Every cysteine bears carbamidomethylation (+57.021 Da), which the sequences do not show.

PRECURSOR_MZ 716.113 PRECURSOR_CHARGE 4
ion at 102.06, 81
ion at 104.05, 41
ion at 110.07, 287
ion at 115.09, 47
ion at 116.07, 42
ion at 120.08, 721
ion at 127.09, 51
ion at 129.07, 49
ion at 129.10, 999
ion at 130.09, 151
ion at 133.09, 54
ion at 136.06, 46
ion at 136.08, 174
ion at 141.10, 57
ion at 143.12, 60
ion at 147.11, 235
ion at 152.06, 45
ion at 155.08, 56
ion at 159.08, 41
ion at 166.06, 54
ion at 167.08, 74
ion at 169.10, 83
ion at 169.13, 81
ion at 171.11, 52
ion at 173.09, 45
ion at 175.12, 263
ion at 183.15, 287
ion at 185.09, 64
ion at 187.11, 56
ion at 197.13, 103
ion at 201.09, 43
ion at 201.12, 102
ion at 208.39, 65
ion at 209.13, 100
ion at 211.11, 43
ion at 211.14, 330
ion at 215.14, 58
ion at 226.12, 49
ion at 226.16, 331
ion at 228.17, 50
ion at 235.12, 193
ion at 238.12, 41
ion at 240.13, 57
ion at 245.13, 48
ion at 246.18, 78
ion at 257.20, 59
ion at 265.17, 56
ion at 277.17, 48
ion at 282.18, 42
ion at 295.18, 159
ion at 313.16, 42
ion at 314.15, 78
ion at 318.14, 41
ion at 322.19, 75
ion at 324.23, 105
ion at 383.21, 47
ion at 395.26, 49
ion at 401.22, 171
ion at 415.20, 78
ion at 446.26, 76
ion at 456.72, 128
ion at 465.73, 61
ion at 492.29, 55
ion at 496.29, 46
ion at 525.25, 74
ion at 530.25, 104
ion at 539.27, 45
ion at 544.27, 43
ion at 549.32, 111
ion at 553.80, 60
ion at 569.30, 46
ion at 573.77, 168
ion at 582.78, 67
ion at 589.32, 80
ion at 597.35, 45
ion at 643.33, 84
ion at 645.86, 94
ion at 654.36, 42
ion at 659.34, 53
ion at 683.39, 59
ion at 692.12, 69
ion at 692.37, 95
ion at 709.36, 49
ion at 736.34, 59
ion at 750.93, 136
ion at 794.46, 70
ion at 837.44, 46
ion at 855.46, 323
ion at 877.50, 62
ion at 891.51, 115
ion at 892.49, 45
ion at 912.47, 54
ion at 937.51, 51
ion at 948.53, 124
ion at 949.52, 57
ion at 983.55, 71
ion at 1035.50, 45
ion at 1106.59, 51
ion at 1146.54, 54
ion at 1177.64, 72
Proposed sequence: PHSAHLGETFSVPLIASAGPPKVS[+79.9663]PER [99%]
Share of listed intensity explained: 38%
Order taken from the database: P1-H2, S3-H5, G7-E8, V12-S24, P25-E26
Peaks accounted for: 102.06 is immonium E, 110.07 is immonium H, 120.08 is immonium F, 175.12 is y1, 226.12 is int. AGP, 235.12 is b2, 313.16 is int. SAGP, 322.19 is int. AHL, 324.23 is int. PLI, 383.21 is y3-18, 395.26 is int. PLIA, 401.22 is y3, 415.20 is b8^2, 446.26 is y8-98^2, 456.72 is b9-18^2, 465.73 is b9^2, 530.25 is b5, 539.27 is b10^2, 553.80 is y11-98^2, 569.30 is y5-98, 573.77 is b11-18^2, 582.78 is b11^2, 589.32 is y12-98^2, 643.33 is b6, 645.86 is y13-98^2, 750.93 is y15-98^2, 794.46 is y7-98, 891.51 is y8-98, 948.53 is y9-98, 949.52 is y9-98 iso1, 1106.59 is y11-98, 1146.54 is b11-18, 1177.64 is y12-98

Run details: The biological material was derived from Neurospora crassa. Sample details: strain: FGSC 2489; genotype: wild type; medium: Vogel's salts, pre-grown on 2% sucrose; treatment: D-glucose; dose: 2 mM; time: 2 minute; extract: IMAC phosphopeptide enrichment. The mass spectrometer was Q Exactive.